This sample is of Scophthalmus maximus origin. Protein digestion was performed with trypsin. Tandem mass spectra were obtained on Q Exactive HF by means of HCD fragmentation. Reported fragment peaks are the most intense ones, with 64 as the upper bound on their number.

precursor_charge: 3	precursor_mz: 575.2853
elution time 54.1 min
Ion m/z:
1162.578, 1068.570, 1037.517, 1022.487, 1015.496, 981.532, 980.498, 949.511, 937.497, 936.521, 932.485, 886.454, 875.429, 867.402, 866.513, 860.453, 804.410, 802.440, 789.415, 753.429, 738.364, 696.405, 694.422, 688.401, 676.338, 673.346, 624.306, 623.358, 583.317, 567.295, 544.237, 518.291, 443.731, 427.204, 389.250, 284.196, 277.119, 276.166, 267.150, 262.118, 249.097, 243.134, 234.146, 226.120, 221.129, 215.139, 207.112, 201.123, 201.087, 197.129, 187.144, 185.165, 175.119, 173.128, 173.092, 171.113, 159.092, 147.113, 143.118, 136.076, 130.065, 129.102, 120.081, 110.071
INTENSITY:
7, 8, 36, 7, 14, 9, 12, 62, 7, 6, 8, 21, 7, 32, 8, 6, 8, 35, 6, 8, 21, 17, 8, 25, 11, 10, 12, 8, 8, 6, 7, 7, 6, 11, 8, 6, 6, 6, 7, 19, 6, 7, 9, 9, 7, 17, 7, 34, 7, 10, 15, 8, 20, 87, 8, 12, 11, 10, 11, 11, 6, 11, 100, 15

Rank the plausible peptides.
LTAEFFEGGVFVHDR - confident

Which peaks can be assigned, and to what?
120.081 imm F; 886.454 y8; 175.119 y1; 215.139 b2; 187.144 a2; 110.071 imm H; 1015.496 y9; 427.204 y3; 673.346 y5; 197.129 b2-H2O; 443.731 y8²⁺
Apparently also in the isolation window: SIFNLGEITR (2+), giving 201.123 b2; 276.166 y2; 389.250 y3; 518.291 y4; 688.401 y6; 802.440 y7; 949.511 y8